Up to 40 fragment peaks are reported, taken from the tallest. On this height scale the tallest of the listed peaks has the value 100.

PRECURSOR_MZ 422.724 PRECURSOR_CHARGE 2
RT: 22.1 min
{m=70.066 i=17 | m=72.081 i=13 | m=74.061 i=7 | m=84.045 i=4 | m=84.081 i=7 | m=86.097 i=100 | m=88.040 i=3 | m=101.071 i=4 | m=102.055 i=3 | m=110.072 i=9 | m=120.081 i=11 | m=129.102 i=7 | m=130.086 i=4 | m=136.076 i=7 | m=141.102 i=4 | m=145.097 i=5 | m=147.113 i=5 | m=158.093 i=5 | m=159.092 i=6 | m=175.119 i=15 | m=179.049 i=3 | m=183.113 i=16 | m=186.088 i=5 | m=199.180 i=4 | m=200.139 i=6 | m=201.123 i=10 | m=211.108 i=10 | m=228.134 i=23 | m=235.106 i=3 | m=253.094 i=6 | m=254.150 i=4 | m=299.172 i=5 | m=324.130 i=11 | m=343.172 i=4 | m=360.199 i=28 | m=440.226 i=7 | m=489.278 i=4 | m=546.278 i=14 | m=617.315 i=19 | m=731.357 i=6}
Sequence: LNAWGQR
Assignment confidence: 99%
Mods: none
Molecular formula: C37H57N13O10
Calculated monoisotopic mass: 843.4351 Da
Share of listed intensity explained: 60%
Backbone bonds with an ion: 5 of 6
Order not fixed by the main ion series: G5-Q6
Peak annotations:
* 84.045 = immonium Q-NH3
* 86.097 = immonium L/I
* 101.071 = immonium Q
* 158.093 = y1-NH3+
* 159.092 = immonium W
* 175.119 = y1+
* 186.088 = int(NA)
* 200.139 = a2+
* 211.108 = b2-NH3+
* 228.134 = b2+
* 299.172 = b3+
* 343.172 = y3-NH3+
* 360.199 = y3+
* 546.278 = y4+
* 617.315 = y5+
* 731.357 = y6+

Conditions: Proteolysis was carried out with trypsin. These are HCD spectra acquired on Q Exactive.